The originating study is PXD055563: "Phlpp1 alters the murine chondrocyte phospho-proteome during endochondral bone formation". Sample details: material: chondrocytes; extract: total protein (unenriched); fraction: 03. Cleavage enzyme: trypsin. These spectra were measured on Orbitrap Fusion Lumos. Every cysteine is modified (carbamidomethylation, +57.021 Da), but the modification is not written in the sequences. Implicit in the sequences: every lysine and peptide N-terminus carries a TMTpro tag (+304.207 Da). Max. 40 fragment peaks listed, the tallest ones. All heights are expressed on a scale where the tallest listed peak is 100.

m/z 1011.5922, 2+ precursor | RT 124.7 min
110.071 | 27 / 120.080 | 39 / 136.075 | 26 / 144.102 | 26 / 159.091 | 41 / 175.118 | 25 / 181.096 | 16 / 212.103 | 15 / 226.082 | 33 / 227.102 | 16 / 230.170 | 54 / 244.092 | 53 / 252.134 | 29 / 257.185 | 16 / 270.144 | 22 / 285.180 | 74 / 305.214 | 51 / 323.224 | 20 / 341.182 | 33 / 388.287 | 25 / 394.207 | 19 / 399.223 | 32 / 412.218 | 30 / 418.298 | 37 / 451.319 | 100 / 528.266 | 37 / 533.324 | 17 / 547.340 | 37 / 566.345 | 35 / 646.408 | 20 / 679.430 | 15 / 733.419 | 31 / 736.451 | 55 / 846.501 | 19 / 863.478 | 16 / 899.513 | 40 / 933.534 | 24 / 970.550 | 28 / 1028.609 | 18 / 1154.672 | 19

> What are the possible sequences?
- LEWLSLLPDAEK, probability 99%

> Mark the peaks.
imm(W) = 159.091, whole tag = 305.214, b1 = 418.298, y1 = 451.319, b2 = 547.340, b3 = 733.419, b4 = 846.501, y5 = 863.478, b5 = 933.534, b6-H2O = 1028.609